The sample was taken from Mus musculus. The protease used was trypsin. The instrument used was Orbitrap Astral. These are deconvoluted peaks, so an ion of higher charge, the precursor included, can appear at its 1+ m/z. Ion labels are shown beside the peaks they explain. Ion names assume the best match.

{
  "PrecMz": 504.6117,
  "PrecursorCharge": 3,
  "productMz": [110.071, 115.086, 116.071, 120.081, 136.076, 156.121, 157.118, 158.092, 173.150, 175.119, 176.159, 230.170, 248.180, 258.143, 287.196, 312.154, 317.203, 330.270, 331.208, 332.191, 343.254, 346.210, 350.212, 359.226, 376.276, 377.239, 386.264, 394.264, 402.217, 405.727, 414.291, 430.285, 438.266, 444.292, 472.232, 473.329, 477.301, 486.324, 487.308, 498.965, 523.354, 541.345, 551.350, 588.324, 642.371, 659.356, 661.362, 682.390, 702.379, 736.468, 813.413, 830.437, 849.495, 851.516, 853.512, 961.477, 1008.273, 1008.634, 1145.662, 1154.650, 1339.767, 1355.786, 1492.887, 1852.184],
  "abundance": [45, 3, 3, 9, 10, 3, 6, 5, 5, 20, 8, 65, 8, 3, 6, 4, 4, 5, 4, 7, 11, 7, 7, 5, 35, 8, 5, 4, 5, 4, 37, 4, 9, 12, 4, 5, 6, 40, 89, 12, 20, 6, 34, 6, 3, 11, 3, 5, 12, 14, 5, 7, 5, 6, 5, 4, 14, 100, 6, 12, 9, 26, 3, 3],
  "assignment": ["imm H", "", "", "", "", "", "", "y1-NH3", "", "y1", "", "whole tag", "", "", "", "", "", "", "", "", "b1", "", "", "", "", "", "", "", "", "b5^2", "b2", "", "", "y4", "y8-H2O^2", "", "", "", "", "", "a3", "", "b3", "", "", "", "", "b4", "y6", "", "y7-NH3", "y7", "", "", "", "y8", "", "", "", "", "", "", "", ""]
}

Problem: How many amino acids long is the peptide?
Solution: It contains 11 residues.

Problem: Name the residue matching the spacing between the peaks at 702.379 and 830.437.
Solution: That is a gap of 128.058, so it matches glutamine (Q) (residue mass 128.059).

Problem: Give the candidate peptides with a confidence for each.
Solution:
- [TMT6plex]-LAHMQEEGVIR 99%